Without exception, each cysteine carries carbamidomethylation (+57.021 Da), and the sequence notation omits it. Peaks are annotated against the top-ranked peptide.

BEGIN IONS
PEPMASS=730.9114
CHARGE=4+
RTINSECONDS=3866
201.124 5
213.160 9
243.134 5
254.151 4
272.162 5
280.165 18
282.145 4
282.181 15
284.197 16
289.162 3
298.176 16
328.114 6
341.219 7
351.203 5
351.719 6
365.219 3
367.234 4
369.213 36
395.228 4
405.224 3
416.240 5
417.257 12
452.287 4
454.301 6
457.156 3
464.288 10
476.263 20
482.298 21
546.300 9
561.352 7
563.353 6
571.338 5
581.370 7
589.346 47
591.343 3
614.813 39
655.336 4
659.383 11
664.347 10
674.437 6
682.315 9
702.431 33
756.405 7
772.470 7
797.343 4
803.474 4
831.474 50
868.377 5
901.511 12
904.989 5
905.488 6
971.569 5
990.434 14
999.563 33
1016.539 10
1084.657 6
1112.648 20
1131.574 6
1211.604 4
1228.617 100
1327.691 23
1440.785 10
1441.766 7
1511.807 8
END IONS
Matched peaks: 201.124 -> TV internal; 213.160 -> IV internal; 243.134 -> IE internal; 254.151 -> TVA-H2O internal; 272.162 -> TVA internal; 280.165 -> PTV-H2O internal; 282.181 -> PLA internal; 284.197 -> VAI internal; 289.162 -> y2; 298.176 -> PTV internal; 328.114 -> PDD internal; 351.719 -> b7^2+; 369.213 -> PTVA internal; 405.224 -> b4; 416.240 -> b8^2+; 417.257 -> y3; 457.156 -> PDDE internal; 476.263 -> b5; 482.298 -> PTVAI internal; 546.300 -> y4; 561.352 -> a6; 571.338 -> b6-H2O; 581.370 -> PTVAIV internal; 589.346 -> b6; 614.813 -> y10^2+; 655.336 -> y11-H2O^2+; 659.383 -> y5; 664.347 -> y11^2+; 674.437 -> a7; 702.431 -> b7; 756.405 -> y13^2+; 772.470 -> y6; 803.474 -> a8; 831.474 -> b8; 901.511 -> y7; 904.989 -> y16^2+; 905.488 -> y16^2+ isotope; 971.569 -> a10; 999.563 -> b10; 1016.539 -> y8; 1084.657 -> a11; 1112.648 -> b11; 1131.574 -> y9; 1228.617 -> y10; 1327.691 -> y11; 1511.807 -> y13
Ranking:
1. HGPLALIEPALPTVAIVPDDELLEKNR | very strong, 99%
Modifications: none
Chemical formula: C132H218N34O40
Precursor error: +3.3 ppm
Cleavages seen: 18 of 26
Protein: Glutamine--fructose-6-phosphate aminotransferase [isomerizing] (glmS, A0ABY6I5J6)
Protein positions: 505-531
Protein's organism: Streptomyces peucetius
Neutral mass: 2919.616 Da
Order not fixed by the main ion series: H1-L4, P9-A10, P12-V14, A15-I16, N26-R27

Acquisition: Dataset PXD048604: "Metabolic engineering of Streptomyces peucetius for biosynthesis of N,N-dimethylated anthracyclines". Source organism: Streptomyces peucetius subsp. caesius. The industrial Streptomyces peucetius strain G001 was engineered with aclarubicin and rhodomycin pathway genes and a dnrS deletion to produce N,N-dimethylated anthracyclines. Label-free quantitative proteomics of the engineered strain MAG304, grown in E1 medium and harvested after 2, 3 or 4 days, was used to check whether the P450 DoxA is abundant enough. The proteins had been digested by trypsin. The instrument was Q Exactive HF, and the fragmentation method was HCD.